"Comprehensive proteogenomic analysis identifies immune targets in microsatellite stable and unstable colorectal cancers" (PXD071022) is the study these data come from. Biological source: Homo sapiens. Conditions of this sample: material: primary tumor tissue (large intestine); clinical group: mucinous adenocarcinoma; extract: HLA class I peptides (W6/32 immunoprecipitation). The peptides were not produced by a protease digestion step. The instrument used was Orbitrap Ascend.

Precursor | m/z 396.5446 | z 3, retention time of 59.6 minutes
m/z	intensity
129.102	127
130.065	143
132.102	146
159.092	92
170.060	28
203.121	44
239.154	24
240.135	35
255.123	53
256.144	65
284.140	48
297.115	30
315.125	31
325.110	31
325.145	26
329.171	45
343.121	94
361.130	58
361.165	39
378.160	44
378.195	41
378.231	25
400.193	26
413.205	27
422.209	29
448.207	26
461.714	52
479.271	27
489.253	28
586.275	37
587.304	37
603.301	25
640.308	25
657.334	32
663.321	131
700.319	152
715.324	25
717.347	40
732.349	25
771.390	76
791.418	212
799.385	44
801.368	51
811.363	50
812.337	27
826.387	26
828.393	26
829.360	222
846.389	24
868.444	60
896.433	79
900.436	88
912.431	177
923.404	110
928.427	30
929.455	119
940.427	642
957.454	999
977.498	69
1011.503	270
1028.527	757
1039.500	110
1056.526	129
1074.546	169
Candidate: KENERWNVI
Match probability: 99%
PTMs: none
Chemical formula: C52H82N16O16
Monoisotopic mass: 1186.6095 Da
Error: +2.1 ppm
Intensity explained: 50%
Cleavages seen: 4 of 8
Source protein: Asparagine--tRNA ligase, cytoplasmic (NARS1, O43776)
Species: Homo sapiens
Measured neutral mass: 1186.612 Da
Order taken from the database: K1-R5
Explained peaks: 132.102 -> y(1) +I | 657.334 -> b(5) | 329.171 -> b(5)++ | 422.209 -> b(6)++ +W | 957.454 -> b(7) +N | 1056.526 -> b(8) +V | 240.135 -> b(2)-H2O | 640.308 -> b(5)-NH3 | 826.387 -> b(6)-NH3 | 413.205 -> b(6)-H2O++ | 940.427 -> b(7)-NH3 | 1039.500 -> b(8)-NH3 | 929.455 -> a(7) | 1028.527 -> a(8) | 400.193 -> internal-NER | 586.275 -> internal-NERW | 159.092 -> imm(W)